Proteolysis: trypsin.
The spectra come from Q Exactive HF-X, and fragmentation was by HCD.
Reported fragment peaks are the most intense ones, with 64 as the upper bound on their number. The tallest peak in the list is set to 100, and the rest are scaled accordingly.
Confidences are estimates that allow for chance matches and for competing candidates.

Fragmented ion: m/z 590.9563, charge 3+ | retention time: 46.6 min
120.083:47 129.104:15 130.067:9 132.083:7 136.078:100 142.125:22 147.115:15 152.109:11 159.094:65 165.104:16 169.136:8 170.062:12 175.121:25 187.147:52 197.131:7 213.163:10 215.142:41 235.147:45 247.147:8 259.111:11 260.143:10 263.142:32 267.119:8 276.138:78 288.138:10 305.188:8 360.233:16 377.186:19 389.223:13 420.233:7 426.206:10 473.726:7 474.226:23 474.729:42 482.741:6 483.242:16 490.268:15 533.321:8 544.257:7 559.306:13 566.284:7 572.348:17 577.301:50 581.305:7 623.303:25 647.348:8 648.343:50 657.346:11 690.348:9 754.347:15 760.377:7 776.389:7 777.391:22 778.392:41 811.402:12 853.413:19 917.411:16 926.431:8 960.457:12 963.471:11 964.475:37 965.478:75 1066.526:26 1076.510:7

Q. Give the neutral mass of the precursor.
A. Mass (neutral) 1769.847 Da, computed as (m/z − 1.00728) × 3.

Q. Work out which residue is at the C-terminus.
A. Arginine (R).

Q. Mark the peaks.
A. y1 +R (175.121), y3 +SD (377.186), y4 +L (490.268), y5 +S (577.301), y6 +A (648.343), y7 +Y (811.402), y8 +D (926.431), b4 (544.257), b5 +I (657.346), b8 +TSD (960.457), imm(Y) (136.078), imm(W) (159.094)

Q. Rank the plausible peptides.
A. NKDWITSDYASLSDR (prob. 99%)

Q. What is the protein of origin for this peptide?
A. LTA synthase family protein (KII88_00095, A0AB35FVM8, Leuconostoc gelidum), residues 595 to 609; number of other genes with the same peptide: 2.

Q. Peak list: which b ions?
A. b4, b5 and b8.

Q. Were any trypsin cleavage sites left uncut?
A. Uncut after K2; total 1.